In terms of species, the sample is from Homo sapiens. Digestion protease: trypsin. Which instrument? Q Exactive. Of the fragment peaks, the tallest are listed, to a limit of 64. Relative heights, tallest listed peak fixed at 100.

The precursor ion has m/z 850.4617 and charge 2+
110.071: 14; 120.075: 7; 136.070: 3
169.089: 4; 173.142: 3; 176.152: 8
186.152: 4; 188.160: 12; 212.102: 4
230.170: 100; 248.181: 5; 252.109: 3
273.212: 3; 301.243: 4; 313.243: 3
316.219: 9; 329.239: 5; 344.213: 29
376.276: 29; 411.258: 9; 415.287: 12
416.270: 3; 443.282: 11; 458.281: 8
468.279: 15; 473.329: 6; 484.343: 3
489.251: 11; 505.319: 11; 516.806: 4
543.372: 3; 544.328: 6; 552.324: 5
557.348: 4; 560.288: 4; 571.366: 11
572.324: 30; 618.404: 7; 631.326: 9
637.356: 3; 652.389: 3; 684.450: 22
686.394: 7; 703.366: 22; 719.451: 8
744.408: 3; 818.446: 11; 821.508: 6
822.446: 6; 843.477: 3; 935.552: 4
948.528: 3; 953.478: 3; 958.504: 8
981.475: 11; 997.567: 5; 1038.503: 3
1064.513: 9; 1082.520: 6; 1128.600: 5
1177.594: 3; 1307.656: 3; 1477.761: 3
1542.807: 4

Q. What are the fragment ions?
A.
376.276 y1
505.319 y2
618.404 y3
719.451 y4
997.567 y6
1128.600 y7
344.213 b1
443.282 b2
572.324 b3
703.366 b4
981.475 b6
1082.520 b7
1064.513 b7-H2O
1177.594 b8-H2O
316.219 a1
415.287 a2
544.328 a3
953.478 a6
230.170 tag ion

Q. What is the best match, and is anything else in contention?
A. [+229.1629]-NVEMFMTIEK[+229.1629], probability 99%

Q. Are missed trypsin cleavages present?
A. None were missed.